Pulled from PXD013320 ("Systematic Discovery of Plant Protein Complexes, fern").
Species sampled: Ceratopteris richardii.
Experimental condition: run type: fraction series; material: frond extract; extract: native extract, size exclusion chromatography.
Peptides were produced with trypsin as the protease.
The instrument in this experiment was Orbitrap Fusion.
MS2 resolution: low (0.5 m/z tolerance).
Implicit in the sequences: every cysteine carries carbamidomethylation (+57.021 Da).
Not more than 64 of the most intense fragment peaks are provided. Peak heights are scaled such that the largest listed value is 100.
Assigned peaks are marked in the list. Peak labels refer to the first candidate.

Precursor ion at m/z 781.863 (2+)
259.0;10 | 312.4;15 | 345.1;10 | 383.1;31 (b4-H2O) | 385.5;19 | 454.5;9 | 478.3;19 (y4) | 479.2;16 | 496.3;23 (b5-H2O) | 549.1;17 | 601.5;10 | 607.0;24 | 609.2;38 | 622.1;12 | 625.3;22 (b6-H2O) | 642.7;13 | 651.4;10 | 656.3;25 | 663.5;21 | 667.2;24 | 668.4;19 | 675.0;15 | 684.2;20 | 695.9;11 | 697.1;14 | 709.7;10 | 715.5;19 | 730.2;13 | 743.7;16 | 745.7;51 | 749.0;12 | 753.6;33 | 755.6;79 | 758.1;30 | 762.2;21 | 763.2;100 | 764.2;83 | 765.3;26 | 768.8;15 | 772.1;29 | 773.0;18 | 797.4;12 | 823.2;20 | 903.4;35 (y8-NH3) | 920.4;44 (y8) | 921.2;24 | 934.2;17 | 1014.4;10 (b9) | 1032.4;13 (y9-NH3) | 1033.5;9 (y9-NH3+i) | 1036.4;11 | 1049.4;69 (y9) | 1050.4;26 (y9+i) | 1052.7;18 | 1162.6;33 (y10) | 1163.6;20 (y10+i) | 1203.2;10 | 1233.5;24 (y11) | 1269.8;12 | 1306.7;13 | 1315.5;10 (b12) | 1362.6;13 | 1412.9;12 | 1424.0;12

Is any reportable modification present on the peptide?
No, none.

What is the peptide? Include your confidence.
ESLALEQENADDTK, 0.99

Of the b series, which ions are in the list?
b9 and b12.

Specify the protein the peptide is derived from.
Uncharacterized protein (KP509_34G055000, A0A8T2QK62), residues 4402 to 4415.

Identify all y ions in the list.
y4, y8, y9, y10 and y11.

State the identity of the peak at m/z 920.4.
m/z 920.4: y8, the last 8 residues (QENADDTK), charge 1+.